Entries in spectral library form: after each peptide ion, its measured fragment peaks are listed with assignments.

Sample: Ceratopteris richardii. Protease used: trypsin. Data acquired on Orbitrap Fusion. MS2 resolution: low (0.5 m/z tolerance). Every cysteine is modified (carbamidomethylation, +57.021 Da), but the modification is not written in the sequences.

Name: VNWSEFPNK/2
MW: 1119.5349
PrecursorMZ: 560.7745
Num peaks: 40
183.21 11
198.22 11
214.06 10 b2
340.85 10
358.06 37 y3
429.15 12
449.34 10
450.90 10
452.35 10
455.45 33
470.08 18 b4-17
480.75 34
487.50 16
489.34 9
503.76 33
505.06 26 y4
506.34 14
514.32 12
526.08 11
530.54 27
539.31 19
542.36 66
543.21 50
548.11 15
549.18 37
551.52 39 precursor-18^2
552.23 67
553.11 15
554.26 13
616.35 13 b5
634.47 25 y5
659.80 11
718.40 12
720.73 100
722.29 10
728.37 32
766.58 17
907.36 81 y7
908.41 60 y7 13C
909.31 35
Reliability: near certain, 98%